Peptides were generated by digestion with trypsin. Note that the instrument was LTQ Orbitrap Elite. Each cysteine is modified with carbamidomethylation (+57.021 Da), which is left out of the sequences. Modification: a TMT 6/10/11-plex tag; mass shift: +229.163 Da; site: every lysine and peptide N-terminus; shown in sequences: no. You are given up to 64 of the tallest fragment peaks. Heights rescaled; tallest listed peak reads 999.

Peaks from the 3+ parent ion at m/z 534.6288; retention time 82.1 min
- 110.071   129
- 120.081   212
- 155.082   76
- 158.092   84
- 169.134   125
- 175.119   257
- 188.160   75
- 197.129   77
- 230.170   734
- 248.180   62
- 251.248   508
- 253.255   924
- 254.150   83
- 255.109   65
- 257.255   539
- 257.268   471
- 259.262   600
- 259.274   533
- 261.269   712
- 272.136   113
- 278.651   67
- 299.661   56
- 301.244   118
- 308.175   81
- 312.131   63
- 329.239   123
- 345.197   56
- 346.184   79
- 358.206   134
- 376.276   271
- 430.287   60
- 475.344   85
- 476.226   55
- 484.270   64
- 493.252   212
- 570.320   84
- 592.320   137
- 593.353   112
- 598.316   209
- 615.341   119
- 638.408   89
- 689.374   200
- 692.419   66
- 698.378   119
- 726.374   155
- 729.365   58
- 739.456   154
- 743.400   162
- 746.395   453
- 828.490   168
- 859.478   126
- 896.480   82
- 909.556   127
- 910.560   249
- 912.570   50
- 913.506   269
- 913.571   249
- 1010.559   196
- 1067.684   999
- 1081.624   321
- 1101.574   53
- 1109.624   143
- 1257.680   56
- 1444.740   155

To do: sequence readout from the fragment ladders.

Precursor record: m/z 534.6288 | charge 3+ | neutral mass 1600.865 Da.

Take water plus a proton (19.018) as the start and read the y series from the C-terminus:
y1 175.119: +156.101 = R
y3 346.184: +171.065 = a gap that may be G + N (this step gives no order)
y4 493.252: +147.068 = F
y5 592.320: +99.068 = V
y6 689.374: +97.054 = P
y7 746.395: +57.021 = G
y8 859.478: +113.083 = L/I
y10 1101.574: +242.096 = a gap that may be N + Q (this step gives no order)
y11 1257.680: +156.106 = R
What is left from the last y ion to MH+: 344.19 = D with the terminal +229.16

b ions in order from the N-terminus, measured from a proton (1.007):
b1 345.197: +344.190 = D with the terminal +229.16
b3 615.341: +270.144 = a gap that may be N + R (this step gives no order)
b4 743.400: +128.059 = Q
b6 913.506: +170.106 = a gap that may be A + V, or G + L/I (this step gives no order)
b7 1010.559: +97.053 = P
b8 1109.624: +99.065 = V

Given the precursor mass, the b ion at 615.341 and the y ion at 1101.574 break bonds that are 114.04 apart: N

Together the steps give DRNQLGPVF{171.065}R, with each open stretch written as its mass. Leu and Ile weigh the same, so both are written L.

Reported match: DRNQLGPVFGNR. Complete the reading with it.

GN accounts for the 171.065 gap (calc. 171.064).
Total: 1600.864 Da calculated, 1600.865 Da from the precursor.

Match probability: 99%
Interpreted peaks: {"intact tag": 230.170, "y(7)": 746.395, "b(6)": 913.506, "y(1)": 175.119, "y(4)": 493.252, "imm. F": 120.081, "b(3)-17": 598.316, "y(6)": 689.374, "b(7)": 1010.559, "b(4)": 743.400, "b(4)-17": 726.374, "b(8)": 1109.624, "y(5)": 592.320, "y(8)": 859.478, "b(3)": 615.341, "y(2)-17": 272.136, "y(1)-17": 158.092, "internal GPV": 254.150, "b(6)-17": 896.480, "b(3)(2+)": 308.175, "y(3)": 346.184, "b(2)-17": 484.270, "y(7)-17": 729.365, "y(11)": 1257.680, "b(3)-17(2+)": 299.661, "b(1)": 345.197, "y(4)-17": 476.226, "y(10)": 1101.574}